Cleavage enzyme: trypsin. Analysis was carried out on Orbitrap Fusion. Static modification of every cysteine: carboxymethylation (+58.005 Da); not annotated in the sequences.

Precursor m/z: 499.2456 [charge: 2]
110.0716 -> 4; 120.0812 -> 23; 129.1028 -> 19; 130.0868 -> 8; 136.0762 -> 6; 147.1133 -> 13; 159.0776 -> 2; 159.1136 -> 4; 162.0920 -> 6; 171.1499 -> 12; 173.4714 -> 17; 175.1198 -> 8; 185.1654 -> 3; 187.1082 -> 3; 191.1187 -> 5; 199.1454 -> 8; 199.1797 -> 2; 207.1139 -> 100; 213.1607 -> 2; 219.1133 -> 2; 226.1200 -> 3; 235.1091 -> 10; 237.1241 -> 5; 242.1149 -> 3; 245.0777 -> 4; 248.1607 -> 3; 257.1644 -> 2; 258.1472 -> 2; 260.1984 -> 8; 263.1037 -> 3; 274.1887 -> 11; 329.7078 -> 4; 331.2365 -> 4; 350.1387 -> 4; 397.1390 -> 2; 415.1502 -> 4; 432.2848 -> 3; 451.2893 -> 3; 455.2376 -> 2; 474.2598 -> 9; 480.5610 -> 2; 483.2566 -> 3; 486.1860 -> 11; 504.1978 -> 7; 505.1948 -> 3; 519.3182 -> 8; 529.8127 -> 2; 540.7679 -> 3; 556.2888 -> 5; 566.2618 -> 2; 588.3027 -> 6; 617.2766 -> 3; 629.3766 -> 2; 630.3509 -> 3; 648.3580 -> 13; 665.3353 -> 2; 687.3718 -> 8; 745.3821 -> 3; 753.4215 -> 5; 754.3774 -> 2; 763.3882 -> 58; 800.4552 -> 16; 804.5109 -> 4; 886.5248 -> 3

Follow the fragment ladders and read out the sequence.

Precursor record: m/z 499.2456 | charge 2+ | neutral mass 996.477 Da.

We read the y series from the C-terminus, starting from water plus a proton (19.018):
y1 147.1133: +128.0955 = K
y2 260.1984: +113.0851 = L/I
y3 331.2365: +71.0381 = A
y4 432.2848: +101.0483 = T
y5 519.3182: +87.0334 = S
y6 648.3580: +129.0398 = E
y7 763.3882: +115.0302 = D
Final y -> MH+: 234.10 = a mass that would fit A + Y, or F + S, or H + P

b-ion series, N-terminus onward, starting at 1.007 (a proton):
b2 235.1091: +234.1018 = a mass that would fit A + Y, or F + S, or H + P
b3 350.1387: +115.0296 = D

The steps fix {234.1018}DESTALK, where a mass stands for residues that they leave open. L stands for leucine or isoleucine, which have the same mass.

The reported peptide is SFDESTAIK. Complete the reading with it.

234.1018 = SF (calculated 234.100)
The whole peptide comes to 996.476 Da, against 996.477 measured.

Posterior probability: 99%
Matched peaks: 147.11: y1+, 260.20: y2+, 331.24: y3+, 432.28: y4+, 519.32: y5+, 648.36: y6+, 763.39: y7+, 235.11: b2+, 350.14: b3+, 129.10: y1-H2O+, 130.09: y1-NH3+, 630.35: y6-H2O+, 745.38: y7-H2O+, 207.11: a2+, 245.08: DE internal, 263.10: FD internal, 120.08: immonium F
Another precursor seems to contribute: VVIVNPETK (2+, m/z 499.80): 199.15: b2+, 248.16: y2+, 474.26: y4+, 588.30: y5+, 687.37: y6+, 800.46: y7+